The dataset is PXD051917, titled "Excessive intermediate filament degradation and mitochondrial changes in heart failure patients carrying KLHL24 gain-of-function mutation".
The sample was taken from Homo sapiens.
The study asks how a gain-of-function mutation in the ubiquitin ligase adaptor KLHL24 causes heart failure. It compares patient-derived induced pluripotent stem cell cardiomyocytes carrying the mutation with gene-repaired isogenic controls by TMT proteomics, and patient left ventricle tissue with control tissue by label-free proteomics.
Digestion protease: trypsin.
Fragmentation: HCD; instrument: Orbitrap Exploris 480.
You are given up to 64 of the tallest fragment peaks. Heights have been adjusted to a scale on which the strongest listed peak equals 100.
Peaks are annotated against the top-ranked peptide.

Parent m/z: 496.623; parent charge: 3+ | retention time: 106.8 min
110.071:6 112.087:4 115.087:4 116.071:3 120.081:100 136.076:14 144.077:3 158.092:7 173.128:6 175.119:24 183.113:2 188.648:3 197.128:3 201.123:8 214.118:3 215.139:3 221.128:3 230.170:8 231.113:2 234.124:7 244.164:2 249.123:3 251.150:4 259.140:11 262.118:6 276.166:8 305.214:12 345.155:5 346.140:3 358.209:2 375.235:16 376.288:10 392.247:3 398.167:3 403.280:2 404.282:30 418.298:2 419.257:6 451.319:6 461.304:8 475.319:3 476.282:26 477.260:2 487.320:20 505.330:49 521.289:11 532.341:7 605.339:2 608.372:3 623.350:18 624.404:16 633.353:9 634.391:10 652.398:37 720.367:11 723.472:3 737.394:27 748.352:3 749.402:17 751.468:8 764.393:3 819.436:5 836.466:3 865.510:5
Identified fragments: 175.119 [y1], 276.166 [y2], 375.235 [y3], 476.282 [y4], 623.350 [y5], 737.394 [y6], 836.466 [y7], 404.282 [b1], 505.330 [b2], 652.398 [b3], 751.468 [b4], 865.510 [b5], 158.092 [y1-NH3], 259.140 [y2-NH3], 358.209 [y3-NH3], 605.339 [y5-H2O], 720.367 [y6-NH3], 819.436 [y7-NH3], 487.320 [b2-H2O], 634.391 [b3-H2O], 376.288 [a1], 624.404 [a3], 723.472 [a4], 173.128 [int(TV-CO)], 183.113 [int(TV-H2O)], 201.123 [int(TV)], 214.118 [int(VN)], 221.128 [int(TF-CO)], 231.113 [int(TF-H2O)], 234.124 [int(NF-CO)], 249.123 [int(TF)], 262.118 [int(NF)], 112.087 [Imm-R-NH3], 120.081 [Imm-F], 305.214 [whole tag]
Leading candidate: [+304.2071]-VTFVNFTVTR (99%)
PTMs: a TMTpro tag on the N-terminus; Formula: C63[13C]7H111N15[15N]2O18; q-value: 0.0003; Source protein: Cytoplasmic dynein 1 heavy chain 1 (DYNC1H1, Q14204); Protein positions: 3696-3705; Observed mass: 1486.847 Da